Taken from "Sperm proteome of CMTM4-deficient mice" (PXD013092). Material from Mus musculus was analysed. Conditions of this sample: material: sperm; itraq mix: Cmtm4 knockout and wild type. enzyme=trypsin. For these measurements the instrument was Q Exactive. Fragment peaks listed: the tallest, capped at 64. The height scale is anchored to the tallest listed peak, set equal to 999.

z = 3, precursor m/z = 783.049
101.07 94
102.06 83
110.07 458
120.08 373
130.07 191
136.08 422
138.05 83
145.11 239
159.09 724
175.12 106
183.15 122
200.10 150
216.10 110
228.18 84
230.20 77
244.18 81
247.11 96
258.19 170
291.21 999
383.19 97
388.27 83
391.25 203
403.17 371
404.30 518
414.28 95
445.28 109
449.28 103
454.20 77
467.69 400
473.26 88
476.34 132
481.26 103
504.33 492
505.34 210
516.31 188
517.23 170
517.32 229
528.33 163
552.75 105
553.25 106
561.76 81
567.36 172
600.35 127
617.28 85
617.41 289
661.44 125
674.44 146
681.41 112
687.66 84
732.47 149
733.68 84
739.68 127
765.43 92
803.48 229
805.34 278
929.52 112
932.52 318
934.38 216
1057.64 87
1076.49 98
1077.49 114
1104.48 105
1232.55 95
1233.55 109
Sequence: (+144.10)-GRDC(+57.02)GDEVAQWFTNYLK(+144.10)
P(correct): 0.99
Modified residues: an iTRAQ 4-plex tag on the N-terminus, carbamidomethylation on C4 and an iTRAQ 4-plex tag on K17; Calculated monoisotopic mass: 2346.1307 Da; Explained intensity: 53%; Bond coverage: 11 of 16; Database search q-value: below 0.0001; Protein match: Mitochondrial amidoxime reducing component 2 (Mtarc2, Q922Q1); Residues: 157-173; Species: Mus musculus; Measured neutral mass: 2346.125 Da; Stretches of unproven order: G1-D3, C4-D6, F12-T13
Assignments:
- imm. Q, 101.07
- imm. E, 102.06
- imm. F, 120.08
- imm. Y, 136.08
- tag ion, 145.11
- imm. W, 159.09
- int. AQ, 200.10
- int. TN, 216.10
- y1, 291.21
- b6++, 403.17
- y2, 404.30
- b7++, 467.69
- b3, 473.26
- b8++, 517.23
- b9++, 552.75
- b9++ 13C, 553.25
- y3, 567.36
- y4, 681.41
- y5-NH3, 765.43
- b6, 805.34
- y6, 929.52
- b7, 934.38
- a9, 1076.49
- a9 13C, 1077.49
- b9, 1104.48
- b10, 1232.55
- b10 13C, 1233.55